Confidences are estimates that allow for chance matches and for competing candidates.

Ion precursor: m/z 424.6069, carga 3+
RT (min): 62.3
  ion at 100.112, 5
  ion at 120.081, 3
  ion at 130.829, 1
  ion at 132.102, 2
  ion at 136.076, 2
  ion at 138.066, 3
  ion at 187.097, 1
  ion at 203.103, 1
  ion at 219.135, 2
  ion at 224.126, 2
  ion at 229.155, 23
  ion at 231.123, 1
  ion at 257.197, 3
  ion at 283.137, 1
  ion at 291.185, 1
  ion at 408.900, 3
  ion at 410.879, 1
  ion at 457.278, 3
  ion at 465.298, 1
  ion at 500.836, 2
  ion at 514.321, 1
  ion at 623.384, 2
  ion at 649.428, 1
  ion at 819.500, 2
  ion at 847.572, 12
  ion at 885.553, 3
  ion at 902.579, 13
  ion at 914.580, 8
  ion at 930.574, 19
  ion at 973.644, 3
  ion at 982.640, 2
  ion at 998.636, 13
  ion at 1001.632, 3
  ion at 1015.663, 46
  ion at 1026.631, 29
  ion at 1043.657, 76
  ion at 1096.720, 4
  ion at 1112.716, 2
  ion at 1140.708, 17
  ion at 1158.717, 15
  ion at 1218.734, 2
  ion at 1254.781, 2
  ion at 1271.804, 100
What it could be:
1. GPRRRPPLLPL: 90%
Molecular formula: C58H102N20O12; Theoretical neutral mass: 1270.7986 Da; Share of listed intensity explained: 77%; Bond coverage: 4 of 10
Marked peaks:
  ion at 100.112, 5 <none>
  ion at 120.081, 3 <none>
  ion at 130.829, 1 <none>
  ion at 132.102, 2 <y1>
  ion at 136.076, 2 <none>
  ion at 138.066, 3 <none>
  ion at 187.097, 1 <none>
  ion at 203.103, 1 <none>
  ion at 219.135, 2 <none>
  ion at 224.126, 2 <none>
  ion at 229.155, 23 <y2>
  ion at 231.123, 1 <none>
  ion at 257.197, 3 <none>
  ion at 283.137, 1 <none>
  ion at 291.185, 1 <none>
  ion at 408.900, 3 <none>
  ion at 410.879, 1 <none>
  ion at 457.278, 3 <b8-NH3++>
  ion at 465.298, 1 <none>
  ion at 500.836, 2 <none>
  ion at 514.321, 1 <none>
  ion at 623.384, 2 <b5>
  ion at 649.428, 1 <y6>
  ion at 819.500, 2 <none>
  ion at 847.572, 12 <none>
  ion at 885.553, 3 <none>
  ion at 902.579, 13 <a8>
  ion at 914.580, 8 <none>
  ion at 930.574, 19 <b8>
  ion at 973.644, 3 <none>
  ion at 982.640, 2 <none>
  ion at 998.636, 13 <none>
  ion at 1001.632, 3 <none>
  ion at 1015.663, 46 <a9>
  ion at 1026.631, 29 <b9-NH3>
  ion at 1043.657, 76 <b9>
  ion at 1096.720, 4 <none>
  ion at 1112.716, 2 <a10>
  ion at 1140.708, 17 <b10>
  ion at 1158.717, 15 <none>
  ion at 1218.734, 2 <none>
  ion at 1254.781, 2 <none>
  ion at 1271.804, 100 <prec>

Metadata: The sample under study is from Homo sapiens. Sample details: material: lung tumor tissue; clinical group: non-small cell lung carcinoma; extract: MHC class I immunoprecipitation (W6/32), eluted peptides. Protease digestion: not performed. The instrument used was orbitrap.